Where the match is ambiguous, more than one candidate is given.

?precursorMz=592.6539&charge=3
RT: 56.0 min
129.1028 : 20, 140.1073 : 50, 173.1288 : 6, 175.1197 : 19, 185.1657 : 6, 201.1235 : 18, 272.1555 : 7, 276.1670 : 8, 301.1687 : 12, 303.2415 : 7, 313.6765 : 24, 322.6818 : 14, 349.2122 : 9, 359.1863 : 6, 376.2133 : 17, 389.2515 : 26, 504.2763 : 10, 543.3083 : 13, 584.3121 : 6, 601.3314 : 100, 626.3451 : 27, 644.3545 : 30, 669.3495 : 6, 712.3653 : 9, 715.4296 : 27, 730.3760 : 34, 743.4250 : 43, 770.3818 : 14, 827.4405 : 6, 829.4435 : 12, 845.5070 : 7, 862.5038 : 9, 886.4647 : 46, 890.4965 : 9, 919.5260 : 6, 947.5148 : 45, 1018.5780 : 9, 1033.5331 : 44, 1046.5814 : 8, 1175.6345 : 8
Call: RAMK(prop)TVFGVEPDLTR, strong, 90%
Calculated mass: 1774.9400 Da
Error: -0.1 ppm
Source protein: Cytosolic non-specific dipeptidase (CNDP2, Q96KP4)
Position in protein: 399-413
Species: Homo sapiens
Measured neutral mass: 1774.940 Da
Residues the ladder does not order: R1-M3
Labelled peaks:
129.1028 : 20 <none>, 140.1073 : 50 <none>, 173.1288 : 6 <TV-CO internal>, 175.1197 : 19 <y1>, 185.1657 : 6 <none>, 201.1235 : 18 <TV internal>, 272.1555 : 7 <b4^2>, 276.1670 : 8 <y2>, 301.1687 : 12 <y5^2>, 303.2415 : 7 <none>, 313.6765 : 24 <b5-H2O^2>, 322.6818 : 14 <b5^2>, 349.2122 : 9 <none>, 359.1863 : 6 <b3>, 376.2133 : 17 <none>, 389.2515 : 26 <y3>, 504.2763 : 10 <y4>, 543.3083 : 13 <b4>, 584.3121 : 6 <none>, 601.3314 : 100 <y5>, 626.3451 : 27 <b5-H2O>, 644.3545 : 30 <b5>, 669.3495 : 6 <none>, 712.3653 : 9 <y6-H2O>, 715.4296 : 27 <a6>, 730.3760 : 34 <y6>, 743.4250 : 43 <b6>, 770.3818 : 14 <none>, 827.4405 : 6 <none>, 829.4435 : 12 <y7>, 845.5070 : 7 <none>, 862.5038 : 9 <a7>, 886.4647 : 46 <y8>, 890.4965 : 9 <b7>, 919.5260 : 6 <a8>, 947.5148 : 45 <b8>, 1018.5780 : 9 <none>, 1033.5331 : 44 <y9>, 1046.5814 : 8 <b9>, 1175.6345 : 8 <b10>

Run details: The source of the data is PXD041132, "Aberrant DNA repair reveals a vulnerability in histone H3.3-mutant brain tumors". Sample species: Homo sapiens. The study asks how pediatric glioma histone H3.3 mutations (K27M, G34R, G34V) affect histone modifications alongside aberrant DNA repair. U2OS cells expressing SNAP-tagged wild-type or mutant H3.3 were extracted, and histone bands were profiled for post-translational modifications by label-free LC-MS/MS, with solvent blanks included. Recorded for this sample: strain: U2OS; material: cells (histone gel bands from total extract). Digestion protease: trypsin. Fragment spectra were generated by HCD and measured on Q Exactive HF.